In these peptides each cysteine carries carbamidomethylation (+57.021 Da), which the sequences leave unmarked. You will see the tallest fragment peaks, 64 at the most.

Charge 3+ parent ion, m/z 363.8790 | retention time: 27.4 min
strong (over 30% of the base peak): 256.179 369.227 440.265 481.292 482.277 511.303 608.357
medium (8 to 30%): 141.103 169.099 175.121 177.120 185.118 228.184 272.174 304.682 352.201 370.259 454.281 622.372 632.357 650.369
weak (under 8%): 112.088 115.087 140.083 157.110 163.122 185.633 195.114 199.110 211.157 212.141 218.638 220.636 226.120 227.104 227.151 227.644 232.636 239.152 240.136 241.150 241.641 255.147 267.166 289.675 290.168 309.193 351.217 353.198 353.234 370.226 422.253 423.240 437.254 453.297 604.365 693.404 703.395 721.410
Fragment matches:
m/z 175.121: y(1) +R
m/z 272.174: y(2) +P
m/z 369.227: y(3) +P
m/z 185.118: y(3)++
m/z 440.265: y(4) +A
m/z 220.636: y(4)++
m/z 511.303: y(5) +A
m/z 608.357: y(6) +P
m/z 304.682: y(6)++
m/z 256.179: b(2) +RV
m/z 353.234: b(3) +P
m/z 177.120: b(3)++
m/z 482.277: b(4) +Q(+0.98)
m/z 241.641: b(4)++
m/z 290.168: b(5)++ +P
m/z 650.369: b(6) +A
m/z 721.410: b(7) +A
m/z 157.110: y(1)-H2O
m/z 255.147: y(2)-NH3
m/z 351.217: y(3)-H2O
m/z 352.201: y(3)-NH3
m/z 422.253: y(4)-H2O
m/z 423.240: y(4)-NH3
m/z 239.152: b(2)-NH3
m/z 232.636: b(4)-H2O++
m/z 632.357: b(6)-H2O
m/z 703.395: b(7)-H2O
m/z 228.184: a(2)
m/z 454.281: a(4)
m/z 622.372: a(6)
m/z 141.103: int PA-CO
m/z 169.099: int PA
m/z 195.114: int PP
m/z 199.110: int PQ(+0.98)-CO
m/z 227.104: int PQ(+0.98)
m/z 240.136: int PAA
m/z 112.088: R-NH3 immonium
Proposed sequence: RVPQ(+0.98)PAAPPR
Estimated confidence: 99%
Other possibilities: none
Modifications: deamidation on Q4; Molecular formula: C48H80N16O13; Precursor error: +5.6 ppm; Matched intensity: 85%; Backbone bonds with an ion: 8 of 9; From protein: Myocyte-specific enhancer factor 2B (MEF2B, Q02080); Neutral mass: 1088.615 Da; Order not shown by the fragments: R1-V2

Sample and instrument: The material is from Homo sapiens. Protease used: trypsin. Which fragmentation method? HCD.